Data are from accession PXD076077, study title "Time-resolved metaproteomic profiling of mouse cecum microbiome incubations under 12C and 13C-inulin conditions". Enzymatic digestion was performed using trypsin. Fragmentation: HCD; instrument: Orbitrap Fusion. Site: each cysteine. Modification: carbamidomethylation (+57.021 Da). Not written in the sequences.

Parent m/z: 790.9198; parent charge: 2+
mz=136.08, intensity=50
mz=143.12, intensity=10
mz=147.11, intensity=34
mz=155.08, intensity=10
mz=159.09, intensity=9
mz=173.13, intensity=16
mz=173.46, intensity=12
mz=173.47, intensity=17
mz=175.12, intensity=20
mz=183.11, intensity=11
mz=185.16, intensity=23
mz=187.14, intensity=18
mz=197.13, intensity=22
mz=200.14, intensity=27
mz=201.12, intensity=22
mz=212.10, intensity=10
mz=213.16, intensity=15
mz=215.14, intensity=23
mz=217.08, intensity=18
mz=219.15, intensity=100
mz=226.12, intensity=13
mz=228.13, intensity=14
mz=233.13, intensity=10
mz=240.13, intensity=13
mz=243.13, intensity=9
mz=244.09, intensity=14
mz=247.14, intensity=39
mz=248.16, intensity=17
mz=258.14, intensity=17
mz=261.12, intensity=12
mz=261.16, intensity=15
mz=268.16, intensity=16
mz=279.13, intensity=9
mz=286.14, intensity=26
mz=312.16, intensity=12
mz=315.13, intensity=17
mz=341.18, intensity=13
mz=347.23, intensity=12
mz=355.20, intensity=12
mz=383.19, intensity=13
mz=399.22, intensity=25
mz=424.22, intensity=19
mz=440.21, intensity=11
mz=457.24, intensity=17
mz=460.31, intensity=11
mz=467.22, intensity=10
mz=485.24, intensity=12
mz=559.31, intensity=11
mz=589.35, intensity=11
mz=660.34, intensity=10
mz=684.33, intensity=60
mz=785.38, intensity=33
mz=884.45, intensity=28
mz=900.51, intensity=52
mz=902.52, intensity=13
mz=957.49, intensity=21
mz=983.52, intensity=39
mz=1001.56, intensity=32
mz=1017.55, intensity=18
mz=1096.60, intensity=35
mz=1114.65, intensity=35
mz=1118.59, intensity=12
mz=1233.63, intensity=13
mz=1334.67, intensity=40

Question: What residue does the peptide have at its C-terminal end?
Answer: Lysine (K)

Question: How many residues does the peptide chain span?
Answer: The peptide has 15 residues.

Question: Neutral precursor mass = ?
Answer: By the relation M = (m/z − 1.00728) × 2, M is 1579.825 Da.

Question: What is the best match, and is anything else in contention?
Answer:
* AGADGLLVVTPYYNK	high

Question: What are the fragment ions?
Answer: 136.08 Imm-Y, 147.11 y1, 244.09 GAD internal, 261.16 y2, 286.14 DGL internal, 315.13 b4, 399.22 DGLL internal, 424.22 y3, 457.24 a6, 467.22 b6-H2O, 485.24 b6, 684.33 y5, 785.38 y6, 884.45 y7, 983.52 y8, 1096.60 y9